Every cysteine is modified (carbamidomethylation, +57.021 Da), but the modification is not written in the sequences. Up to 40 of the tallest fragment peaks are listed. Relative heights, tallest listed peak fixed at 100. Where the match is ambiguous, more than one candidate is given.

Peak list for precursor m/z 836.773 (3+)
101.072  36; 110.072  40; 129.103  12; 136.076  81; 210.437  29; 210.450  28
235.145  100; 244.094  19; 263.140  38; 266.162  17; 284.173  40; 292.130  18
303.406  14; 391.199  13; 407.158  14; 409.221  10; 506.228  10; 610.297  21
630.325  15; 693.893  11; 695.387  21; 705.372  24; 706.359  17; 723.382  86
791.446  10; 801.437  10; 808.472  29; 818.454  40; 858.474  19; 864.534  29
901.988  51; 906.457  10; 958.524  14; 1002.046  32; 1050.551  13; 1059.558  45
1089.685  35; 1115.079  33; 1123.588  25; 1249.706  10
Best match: VYQDSISSLEHCPKPVITAVHK
How sure: 99%
PTMs: only the fixed ones
Elemental formula: C111H178N30O34S
Intensity explained: 68%
Bonds covered: 11 of 21
Source protein: Delta(3,5)-Delta(2,4)-dienoyl-CoA isomerase, mitochondrial (Dmel\CG9577, Q9W5W8)
Location: 134-155
Measured neutral mass: 2507.297 Da
Peak labels: 101.072 = imm. Q, 110.072 = imm. H, 129.103 = y1-H2O, 136.076 = imm. Y, 235.145 = a2, 244.094 = int QD, 263.140 = b2, 266.162 = y2-H2O, 284.173 = y2, 292.130 = int YQ, 391.199 = b3, 407.158 = int YQD, 409.221 = int TAVH, 506.228 = b4, 693.893 = y12(2+), 858.474 = y15(2+), 864.534 = y8, 901.988 = y16(2+), 958.524 = y17(2+), 1002.046 = y18(2+), 1050.551 = y19-H2O(2+), 1059.558 = y19(2+), 1089.685 = y10, 1115.079 = y20-NH3(2+), 1123.588 = y20(2+), 1249.706 = y11

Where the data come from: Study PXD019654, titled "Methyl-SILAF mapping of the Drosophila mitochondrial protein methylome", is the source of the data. Taxonomy: Drosophila melanogaster. Digestion: trypsin. Fragmentation was done with HCD.